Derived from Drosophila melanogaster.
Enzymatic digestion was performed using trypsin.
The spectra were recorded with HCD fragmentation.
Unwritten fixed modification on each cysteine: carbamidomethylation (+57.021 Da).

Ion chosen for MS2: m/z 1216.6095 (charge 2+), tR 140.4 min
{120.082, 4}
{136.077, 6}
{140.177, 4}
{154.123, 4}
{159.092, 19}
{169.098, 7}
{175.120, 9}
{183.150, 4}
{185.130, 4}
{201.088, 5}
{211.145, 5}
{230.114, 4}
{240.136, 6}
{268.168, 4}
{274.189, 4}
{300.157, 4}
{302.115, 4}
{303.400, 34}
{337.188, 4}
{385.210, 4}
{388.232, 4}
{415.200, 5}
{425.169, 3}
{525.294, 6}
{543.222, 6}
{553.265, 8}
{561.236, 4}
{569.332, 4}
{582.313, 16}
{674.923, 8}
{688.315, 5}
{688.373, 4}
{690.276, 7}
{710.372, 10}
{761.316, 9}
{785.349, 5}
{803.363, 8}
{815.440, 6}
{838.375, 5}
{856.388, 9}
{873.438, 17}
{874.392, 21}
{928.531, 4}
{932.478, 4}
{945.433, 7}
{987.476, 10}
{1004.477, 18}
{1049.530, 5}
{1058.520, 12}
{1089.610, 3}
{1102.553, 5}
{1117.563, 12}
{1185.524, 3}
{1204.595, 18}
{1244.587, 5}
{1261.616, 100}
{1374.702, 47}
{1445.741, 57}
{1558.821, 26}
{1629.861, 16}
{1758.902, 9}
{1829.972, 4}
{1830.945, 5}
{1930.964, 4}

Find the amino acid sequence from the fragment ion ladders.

Precursor m/z 1216.6095 at 2+ works out to 2431.204 Da neutral mass.

For the y series, read from the C-terminus and start from water plus a proton (19.018):
y1 175.120: +156.102 = R
y2 274.189: +99.069 = V
y3 388.232: +114.043 = N
y4 525.294: +137.062 = H
y5 582.313: +57.019 = G
y6 710.372: +128.059 = Q
y7 873.438: +163.066 = Y
y8 1004.477: +131.039 = M
y9 1117.563: +113.086 = L/I
y10 1204.595: +87.032 = S
y11 1261.616: +57.021 = G
y12 1374.702: +113.086 = L/I
y13 1445.741: +71.039 = A
y14 1558.821: +113.080 = L/I
y15 1629.861: +71.040 = A
y16 1758.902: +129.041 = E
Going from the last y ion to the whole peptide (MH+): 673.31 = a gap (residues unknown)

The b ladder begins at 1.007 (a proton) and is read from the N-terminus:
b ion 415.200: +414.193 = a gap (residues unknown)
b ion 803.363: +388.163 = a gap (residues unknown)
b ion 874.392: +71.029 = A
b ion 987.476: +113.084 = L/I
b ion 1058.520: +71.044 = A

Joining the ladders at b 415.200 and y 1758.902: 259.12 = possibly C(+57.02) + V, or K + M, or M + Q (order not shown)

From these steps alone: [414.193][259.12]EALALGSLMYQGHNVR. L stands for leucine or isoleucine, which have the same mass.

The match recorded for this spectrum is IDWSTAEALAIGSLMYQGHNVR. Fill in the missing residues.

The gap of 414.193 is IDW, calculated 414.190.
The gap of 259.12 is STA, calculated 259.117.
The peptide's calculated mass is 2431.195 Da.

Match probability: 99%
Assignments:
* 136.077 = Imm-Y
* 159.092 = Imm-W
* 175.120 = y(1)
* 185.130 = int AL
* 201.088 = int AE
* 274.189 = y(2)
* 302.115 = int DW
* 385.210 = int AEAL
* 388.232 = y(3)
* 415.200 = b(3)
* 525.294 = y(4)
* 582.313 = y(5)
* 710.372 = y(6)
* 785.349 = b(7)-H2O
* 803.363 = b(7)
* 815.440 = y(15)^2+
* 856.388 = b(8)-H2O
* 873.438 = y(7)
* 874.392 = b(8)
* 987.476 = b(9)
* 1004.477 = y(8)
* 1058.520 = b(10)
* 1102.553 = y(20)^2+
* 1117.563 = y(9)
* 1204.595 = y(10)
* 1244.587 = y(11)-NH3
* 1261.616 = y(11)
* 1374.702 = y(12)
* 1445.741 = y(13)
* 1558.821 = y(14)
* 1629.861 = y(15)
* 1758.902 = y(16)